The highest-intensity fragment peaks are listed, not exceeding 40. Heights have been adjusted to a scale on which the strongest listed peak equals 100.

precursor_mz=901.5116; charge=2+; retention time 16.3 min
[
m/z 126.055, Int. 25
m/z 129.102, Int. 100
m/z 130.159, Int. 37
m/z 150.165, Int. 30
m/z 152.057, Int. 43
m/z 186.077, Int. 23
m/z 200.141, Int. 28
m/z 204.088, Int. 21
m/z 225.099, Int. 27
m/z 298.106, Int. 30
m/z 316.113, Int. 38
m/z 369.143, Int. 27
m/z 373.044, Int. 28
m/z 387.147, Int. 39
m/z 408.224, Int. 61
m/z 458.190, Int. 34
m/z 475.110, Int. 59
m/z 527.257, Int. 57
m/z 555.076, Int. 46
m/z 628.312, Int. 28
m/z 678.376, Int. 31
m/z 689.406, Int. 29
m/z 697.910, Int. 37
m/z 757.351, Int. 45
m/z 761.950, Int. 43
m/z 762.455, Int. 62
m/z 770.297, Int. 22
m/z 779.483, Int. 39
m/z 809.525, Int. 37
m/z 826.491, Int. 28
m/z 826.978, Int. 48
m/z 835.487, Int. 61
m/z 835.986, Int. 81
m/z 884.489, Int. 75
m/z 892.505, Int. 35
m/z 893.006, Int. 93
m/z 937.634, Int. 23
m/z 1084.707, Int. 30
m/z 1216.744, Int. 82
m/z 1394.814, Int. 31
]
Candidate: EDAAAKPKKVEKVKFN (99%)
Modifications: none
Chemical formula: C81H136N22O24
Error: -0.6 ppm
Precursor neutral mass: 1801.009 Da
Fragment annotation: 893.006 -> precursor-NH3 2+ | 1216.744 -> y(10) | 835.986 -> b(15) 2+ 13C | 762.455 -> b(14) 2+ 13C | 408.224 -> y(3) | 835.487 -> b(15) 2+ | 826.978 -> b(15)-NH3 2+ | 761.950 -> b(14) 2+ | 779.483 -> y(14) 2+ | 387.147 -> b(4) | 316.113 -> b(3) | 697.910 -> b(13) 2+ | 892.505 -> precursor-H2O 2+ | 458.190 -> b(5) | 1394.814 -> b(13) | 298.106 -> b(3)-H2O | 826.491 -> b(15)-H2O 2+ | 200.141 -> internal AK | 369.143 -> b(4)-H2O

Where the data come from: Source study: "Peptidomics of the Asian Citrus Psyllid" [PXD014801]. Organism of origin: Diaphorina citri. The analysis was done without digesting the sample with a protease. Instrument: Orbitrap Fusion Lumos.